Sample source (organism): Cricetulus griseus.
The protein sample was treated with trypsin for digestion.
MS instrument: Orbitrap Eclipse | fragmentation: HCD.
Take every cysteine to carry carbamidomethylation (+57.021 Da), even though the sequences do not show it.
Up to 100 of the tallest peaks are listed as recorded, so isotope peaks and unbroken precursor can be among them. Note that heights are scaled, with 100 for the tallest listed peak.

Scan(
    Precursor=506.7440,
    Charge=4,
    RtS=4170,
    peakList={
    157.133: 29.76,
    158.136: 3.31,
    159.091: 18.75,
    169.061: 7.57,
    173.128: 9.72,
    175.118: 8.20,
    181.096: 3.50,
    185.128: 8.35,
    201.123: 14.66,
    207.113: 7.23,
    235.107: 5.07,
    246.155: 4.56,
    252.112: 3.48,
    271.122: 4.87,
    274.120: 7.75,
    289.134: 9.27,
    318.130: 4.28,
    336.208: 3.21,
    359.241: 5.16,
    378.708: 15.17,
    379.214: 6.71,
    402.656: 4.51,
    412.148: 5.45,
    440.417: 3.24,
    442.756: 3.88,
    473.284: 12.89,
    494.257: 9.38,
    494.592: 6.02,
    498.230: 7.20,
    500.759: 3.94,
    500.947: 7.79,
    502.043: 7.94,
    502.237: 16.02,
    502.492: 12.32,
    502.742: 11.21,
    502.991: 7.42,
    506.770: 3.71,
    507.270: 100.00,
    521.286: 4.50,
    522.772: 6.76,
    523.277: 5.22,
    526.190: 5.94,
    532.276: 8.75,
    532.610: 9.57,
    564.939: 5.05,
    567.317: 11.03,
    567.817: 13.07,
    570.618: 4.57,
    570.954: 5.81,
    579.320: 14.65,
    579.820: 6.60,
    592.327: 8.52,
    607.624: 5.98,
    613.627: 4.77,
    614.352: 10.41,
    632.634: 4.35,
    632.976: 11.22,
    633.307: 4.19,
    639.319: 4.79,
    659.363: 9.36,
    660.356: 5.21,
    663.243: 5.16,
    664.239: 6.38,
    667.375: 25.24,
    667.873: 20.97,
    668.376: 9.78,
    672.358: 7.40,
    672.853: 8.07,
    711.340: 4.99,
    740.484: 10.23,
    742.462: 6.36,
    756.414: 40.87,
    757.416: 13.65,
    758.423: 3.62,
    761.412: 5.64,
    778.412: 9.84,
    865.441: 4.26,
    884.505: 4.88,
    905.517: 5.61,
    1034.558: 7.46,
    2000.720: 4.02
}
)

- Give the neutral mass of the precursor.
  The value is 2022.947 Da, the product of (m/z − 1.00728) and 4.

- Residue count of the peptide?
  16 residues long.

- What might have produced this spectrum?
  1. QGEDNHWICKPWNLAR [very strong, 99%]

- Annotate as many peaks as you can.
  157.133 int(LA-CO) | 158.136 int(LA-CO) 13C | 159.091 imm(W) | 169.061 b2-NH3 | 175.118 y1 | 185.128 int(LA) | 246.155 y2 | 274.120 int(IC) | 289.134 int(CK) | 359.241 y3 | 378.708 y6++ | 412.148 b4-H2O | 442.756 y7++ | 473.284 y4 | 494.257 y11+++ | 494.592 y11+++ 13C | 502.237 prec-H2O++++ | 502.492 prec-NH3++++ | 502.742 prec-NH3++++ 13C | 502.991 prec-NH3++++ 13C2 | 522.772 y8++ | 523.277 y8++ 13C | 526.190 b5-H2O | 532.276 y12+++ | 532.610 y12+++ 13C | 570.618 y13+++ | 570.954 y13+++ 13C | 579.320 y9++ | 579.820 y9++ 13C | 613.627 y14+++ | 632.634 y15+++ | 659.363 y5 | 663.243 b6-H2O | 664.239 b6-NH3 | 672.358 y10++ | 756.414 y6 | 757.416 y6 13C | 758.423 y6 13C2 | 884.505 y7

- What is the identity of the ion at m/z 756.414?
  For m/z 756.414, the assignment is y6: the last 6 residues (PWNLAR), charge 1+.

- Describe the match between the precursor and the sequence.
  By calculation the m/z is 506.7443, which means an error of -0.7 ppm.